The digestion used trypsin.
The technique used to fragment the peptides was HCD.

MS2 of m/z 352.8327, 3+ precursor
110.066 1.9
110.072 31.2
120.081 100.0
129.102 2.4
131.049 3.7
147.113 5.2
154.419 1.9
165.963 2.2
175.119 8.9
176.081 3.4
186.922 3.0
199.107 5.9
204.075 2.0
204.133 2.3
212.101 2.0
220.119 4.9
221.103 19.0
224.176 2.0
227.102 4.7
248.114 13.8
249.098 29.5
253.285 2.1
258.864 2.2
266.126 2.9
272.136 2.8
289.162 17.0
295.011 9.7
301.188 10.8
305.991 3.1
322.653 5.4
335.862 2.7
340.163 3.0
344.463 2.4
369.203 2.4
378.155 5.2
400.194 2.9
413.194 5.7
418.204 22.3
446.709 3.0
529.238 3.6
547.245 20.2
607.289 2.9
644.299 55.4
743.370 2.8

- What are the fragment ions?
  175.119 -> y1 +R, 289.162 -> y2 +N, 418.204 -> y3 +E, 547.245 -> y4 +E, 644.299 -> y5 +P, 322.653 -> y5²⁺, 413.194 -> b3 +FQH, 272.136 -> y2-NH3, 400.194 -> y3-H2O, 529.238 -> y4-H2O, 199.107 -> int. PE-CO, 227.102 -> int. PE, 266.126 -> int. QH, 110.072 -> imm. H, 120.081 -> imm. F

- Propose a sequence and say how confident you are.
  FQHPEENR
ID confidence: 99%

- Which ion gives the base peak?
  m/z 120.081 is assigned as imm. F, that is, the immonium ion of phenylalanine.